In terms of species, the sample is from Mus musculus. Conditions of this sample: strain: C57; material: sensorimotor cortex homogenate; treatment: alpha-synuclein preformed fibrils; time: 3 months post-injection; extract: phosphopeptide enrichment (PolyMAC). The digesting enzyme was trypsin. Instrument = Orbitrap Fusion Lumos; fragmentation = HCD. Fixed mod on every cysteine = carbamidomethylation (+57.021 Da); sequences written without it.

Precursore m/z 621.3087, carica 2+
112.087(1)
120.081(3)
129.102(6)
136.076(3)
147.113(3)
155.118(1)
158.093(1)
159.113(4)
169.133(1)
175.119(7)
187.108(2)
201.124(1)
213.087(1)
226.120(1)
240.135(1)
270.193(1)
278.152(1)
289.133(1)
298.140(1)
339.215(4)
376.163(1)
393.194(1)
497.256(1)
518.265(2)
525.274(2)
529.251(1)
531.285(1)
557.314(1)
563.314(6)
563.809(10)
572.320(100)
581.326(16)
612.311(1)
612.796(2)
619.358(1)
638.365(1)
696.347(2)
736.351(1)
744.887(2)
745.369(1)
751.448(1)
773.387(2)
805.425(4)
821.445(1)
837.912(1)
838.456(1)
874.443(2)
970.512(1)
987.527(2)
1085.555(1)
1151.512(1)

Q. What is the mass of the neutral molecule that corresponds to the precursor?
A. Computed: 1240.603 Da. Method: (m/z − 1.00728) × 2.

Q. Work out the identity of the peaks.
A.
175.119  y(1) +R
393.194  y(3) +SM
619.358  y(5) +LI
805.425  y(7) +GE
270.193  b(2) +RL
736.351  b(6)
158.093  y(1)-NH3
289.133  y(2)-NH3
376.163  y(3)-NH3
874.443  y(8)-H3PO4
987.527  y(9)-H3PO4
339.215  b(3)-H3PO4
525.274  b(5)-H3PO4
638.365  b(6)-H3PO4
751.448  b(7)-H3PO4
572.320  precursor-H3PO4(2+)
612.311  precursor-H2O(2+)
612.796  precursor-NH3(2+)
201.124  internal IS
112.087  Imm-R-NH3

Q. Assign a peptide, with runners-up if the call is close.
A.
1. RLS[+79.9663]GELISMR | confident

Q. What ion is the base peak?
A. That peak, m/z 572.320, is precursor-H3PO4(2+): the whole peptide after loss of phosphoric acid.

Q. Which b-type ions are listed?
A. b2 and b6.

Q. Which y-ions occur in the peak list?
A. y1, y3, y5 and y7.